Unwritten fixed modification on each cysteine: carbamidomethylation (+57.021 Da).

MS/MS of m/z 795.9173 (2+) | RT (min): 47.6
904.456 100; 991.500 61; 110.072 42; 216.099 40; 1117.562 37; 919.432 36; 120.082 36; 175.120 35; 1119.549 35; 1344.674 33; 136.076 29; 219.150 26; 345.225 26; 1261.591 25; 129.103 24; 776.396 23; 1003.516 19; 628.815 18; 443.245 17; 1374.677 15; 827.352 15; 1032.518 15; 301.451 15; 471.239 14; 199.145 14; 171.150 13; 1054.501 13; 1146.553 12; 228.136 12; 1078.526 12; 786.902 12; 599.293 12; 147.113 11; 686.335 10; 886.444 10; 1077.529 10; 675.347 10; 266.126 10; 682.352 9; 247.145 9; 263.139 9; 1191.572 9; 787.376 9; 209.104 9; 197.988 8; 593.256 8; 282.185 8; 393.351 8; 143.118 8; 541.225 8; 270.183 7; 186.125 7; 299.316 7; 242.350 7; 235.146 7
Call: FVGGLNVQTTNDGLR
Est. probability: 99%
Next best: none found
Modified residues: none
Elemental formula: C68H111N21O23
Mass error: +2.4 ppm
Share of listed intensity explained: 37%
Backbone bonds with an ion: 8 of 14
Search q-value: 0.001
Protein: Heterogeneous nuclear ribonucleoprotein A0b isoform X1 (hnrnpa0b, A0AC58H5Q9)
Residues: 11-25
Taxon: Danio rerio
Specificity: one end was not made by the enzyme
Annotated peaks: 175.120 = y(1); 345.225 = y(3); 675.347 = y(6); 776.396 = y(7); 904.456 = y(8); 1003.516 = y(9); 1117.562 = y(10); 1344.674 = y(13); 247.145 = b(2); 886.444 = y(8)-H2O; 219.150 = a(2); 786.902 = p-H2O++; 228.136 = int(GGL); 120.082 = imm. F

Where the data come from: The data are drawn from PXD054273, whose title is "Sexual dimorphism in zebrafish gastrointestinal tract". Sample species: Danio rerio. Experimental condition: material: gastrointestinal tract. Digestion protease: trypsin. The instrument was Q Exactive HF, and the fragmentation method was HCD.